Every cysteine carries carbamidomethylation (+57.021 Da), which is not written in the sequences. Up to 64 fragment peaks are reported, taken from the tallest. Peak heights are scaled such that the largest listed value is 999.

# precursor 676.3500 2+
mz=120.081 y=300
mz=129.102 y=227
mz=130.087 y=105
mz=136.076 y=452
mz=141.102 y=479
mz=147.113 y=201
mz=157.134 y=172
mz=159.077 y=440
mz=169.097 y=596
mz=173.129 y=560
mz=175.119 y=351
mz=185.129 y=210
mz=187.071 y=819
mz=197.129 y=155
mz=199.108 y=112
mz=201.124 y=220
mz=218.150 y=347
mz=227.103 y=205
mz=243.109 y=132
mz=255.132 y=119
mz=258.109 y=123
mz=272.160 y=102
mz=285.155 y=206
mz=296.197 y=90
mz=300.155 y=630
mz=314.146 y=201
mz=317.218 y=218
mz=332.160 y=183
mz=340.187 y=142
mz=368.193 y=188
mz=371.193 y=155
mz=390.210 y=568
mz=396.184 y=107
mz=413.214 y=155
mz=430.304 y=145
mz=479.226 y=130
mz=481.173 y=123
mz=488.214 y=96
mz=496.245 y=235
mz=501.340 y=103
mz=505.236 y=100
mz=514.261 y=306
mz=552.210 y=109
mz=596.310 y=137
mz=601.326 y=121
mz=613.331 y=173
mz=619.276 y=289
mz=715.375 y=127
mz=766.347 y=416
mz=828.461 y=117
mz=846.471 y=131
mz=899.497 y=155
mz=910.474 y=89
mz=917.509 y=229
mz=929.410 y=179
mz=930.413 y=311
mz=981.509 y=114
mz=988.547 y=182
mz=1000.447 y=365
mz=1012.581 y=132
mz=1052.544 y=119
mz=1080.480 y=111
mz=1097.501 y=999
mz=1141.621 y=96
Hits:
* DALAADM(+15.99)FALVAK, 99%
Elemental formula: C60H98N14O19S | Calculated mass: 1350.6853 Da | Mass error: +0.1 ppm | Share of listed intensity explained: 34% | Bond coverage: 9 of 12 | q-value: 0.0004 | Residues the ladder does not order: D1-A2, D6-F8
Marked peaks:
147.113,y1
218.150,y2
317.218,y3
430.304,y4
501.340,y5
910.474,y8
981.509,y9
1052.544,y10
187.071,b2
300.155,b3
371.193,b4
129.102,y1-H2O
130.087,y1-NH3
201.124,y2-NH3
846.471,y8-CH4SO
917.509,y9-CH4SO
988.547,y10-CH4SO
159.077,a2
272.160,a3
258.109,internal-AAD
481.173,internal-ADM(+15.99)F
120.081,F immonium

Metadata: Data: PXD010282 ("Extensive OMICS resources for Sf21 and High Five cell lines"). Species in the dataset: Spodoptera frugiperda and Trichoplusia ni. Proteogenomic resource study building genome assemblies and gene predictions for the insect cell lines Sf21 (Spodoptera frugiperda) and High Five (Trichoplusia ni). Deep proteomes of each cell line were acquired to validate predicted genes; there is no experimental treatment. The proteins had been digested by trypsin. The peak lists were processed by MaxQuant, which moves fragments of known charge to their 1+ m/z.